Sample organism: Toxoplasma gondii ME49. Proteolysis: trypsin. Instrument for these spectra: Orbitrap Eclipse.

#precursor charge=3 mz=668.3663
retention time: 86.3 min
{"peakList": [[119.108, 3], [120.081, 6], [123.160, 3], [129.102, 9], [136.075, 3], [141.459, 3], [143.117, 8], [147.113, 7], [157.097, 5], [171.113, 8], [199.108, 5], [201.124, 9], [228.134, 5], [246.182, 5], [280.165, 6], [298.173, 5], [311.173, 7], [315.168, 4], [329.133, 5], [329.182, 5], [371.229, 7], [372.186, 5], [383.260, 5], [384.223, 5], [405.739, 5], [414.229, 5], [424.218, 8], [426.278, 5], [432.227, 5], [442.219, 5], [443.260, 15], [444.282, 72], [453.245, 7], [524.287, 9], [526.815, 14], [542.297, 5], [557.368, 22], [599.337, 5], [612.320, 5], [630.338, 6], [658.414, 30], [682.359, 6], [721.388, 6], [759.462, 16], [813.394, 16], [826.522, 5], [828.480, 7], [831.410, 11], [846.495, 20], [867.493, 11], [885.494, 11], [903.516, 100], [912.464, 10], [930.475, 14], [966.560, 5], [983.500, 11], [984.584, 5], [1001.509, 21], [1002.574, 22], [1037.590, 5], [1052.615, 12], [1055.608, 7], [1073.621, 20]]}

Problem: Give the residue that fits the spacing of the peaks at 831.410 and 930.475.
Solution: Peak-to-peak difference 99.065; matches valine (V), residue mass 99.068.

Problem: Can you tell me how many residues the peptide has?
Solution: The peptide has 22 residues.

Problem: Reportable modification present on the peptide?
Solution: No, none.

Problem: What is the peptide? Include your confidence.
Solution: AGMSLGLGSGVAVGSTTLPTVK - near certain, 99%

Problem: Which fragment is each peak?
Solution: y1-H2O = 129.102 | int LG-CO = 143.117 | y1 = 147.113 | int GV = 157.097 | int LG = 171.113 | int PT = 199.108 | int SL = 201.124 | int GLG = 228.134 | y2 = 246.182 | int GLGS = 315.168 | y7-H2O++ = 371.229 | y9-H2O++ = 443.260 | y4 = 444.282 | y5 = 557.368 | b7-H2O = 612.320 | y6 = 658.414 | y7 = 759.462 | b10-H2O = 813.394 | y8-H2O = 828.480 | b10 = 831.410 | y8 = 846.495 | y9 = 903.516 | b11-H2O = 912.464 | b11 = 930.475 | b12-H2O = 983.500 | b12 = 1001.509 | y11-H2O = 1055.608 | y11 = 1073.621

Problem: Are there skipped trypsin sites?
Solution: No missed sites.

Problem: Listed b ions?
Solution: b10, b11 and b12.

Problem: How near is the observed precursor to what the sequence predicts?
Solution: Calculated m/z 668.3662 implies an error of +0.1 ppm.